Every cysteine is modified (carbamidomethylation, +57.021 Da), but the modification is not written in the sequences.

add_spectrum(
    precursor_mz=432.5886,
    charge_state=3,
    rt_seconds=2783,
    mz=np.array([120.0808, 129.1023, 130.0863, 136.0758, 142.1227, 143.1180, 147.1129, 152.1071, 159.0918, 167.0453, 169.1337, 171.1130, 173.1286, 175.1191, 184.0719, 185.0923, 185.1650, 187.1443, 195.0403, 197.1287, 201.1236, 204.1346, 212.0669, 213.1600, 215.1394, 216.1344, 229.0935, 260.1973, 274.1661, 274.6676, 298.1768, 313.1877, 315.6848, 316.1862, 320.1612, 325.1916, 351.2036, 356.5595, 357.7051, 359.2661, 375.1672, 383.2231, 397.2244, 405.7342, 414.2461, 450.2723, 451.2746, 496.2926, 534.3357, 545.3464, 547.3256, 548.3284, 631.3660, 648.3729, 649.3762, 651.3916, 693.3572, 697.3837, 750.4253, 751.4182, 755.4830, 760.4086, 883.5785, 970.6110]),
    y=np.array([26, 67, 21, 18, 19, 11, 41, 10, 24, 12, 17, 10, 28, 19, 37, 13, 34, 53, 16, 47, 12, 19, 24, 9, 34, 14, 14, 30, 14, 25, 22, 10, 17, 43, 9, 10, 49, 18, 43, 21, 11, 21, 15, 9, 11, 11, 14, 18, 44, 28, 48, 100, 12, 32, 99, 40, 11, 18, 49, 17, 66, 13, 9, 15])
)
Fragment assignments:
- y1-H2O, 129.1023
- y6, 755.4830
- y9²⁺, 534.3357
- y1, 147.1129
- y2, 260.1973
- y4, 545.3464
- W immonium, 159.0918
- b2-NH3, 212.0669
- y3, 359.2661
- y1-NH3, 130.0863
- y9³⁺, 356.5595
- PLWV internal, 496.2926
- b7, 751.4182
- PLW internal, 397.2244
- y8, 970.6110
- b2, 229.0935
- PSK internal, 313.1877
- y7, 883.5785
Potential peptides:
1. NNPSKPLWVIK (confidence 99%)
PTMs: none
Formula: C61H98N16O15
Calculated mass: 1294.7398 Da
Share of listed intensity explained: 29%
Bonds covered: 8 of 10
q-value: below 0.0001
Residues whose order the peaks leave open: P6-L7
Probably co-isolated: LTTPVFGK/2 at m/z 431.76, with y2 204.1346, b2 215.1394, b3 316.1862, y3 351.2036, y4 450.2723, y5 547.3256, y6 648.3729

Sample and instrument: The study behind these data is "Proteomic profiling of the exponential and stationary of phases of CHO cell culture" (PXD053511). The sample is from Cricetulus griseus. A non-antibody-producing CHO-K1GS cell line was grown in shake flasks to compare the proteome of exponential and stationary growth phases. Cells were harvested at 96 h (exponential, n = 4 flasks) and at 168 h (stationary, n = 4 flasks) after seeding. Experimental condition: strain: CHO-K1GS (non-antibody producing); material: cell pellet; medium: CD FortiCHO with 4 mM L-glutamine; treatment: cycloheximide before harvest; dose: 100 µg/ml for 5 min; time: 96 h (exponential phase). Proteolysis was carried out with trypsin. The instrument in this experiment was Orbitrap Eclipse; ions were fragmented by HCD.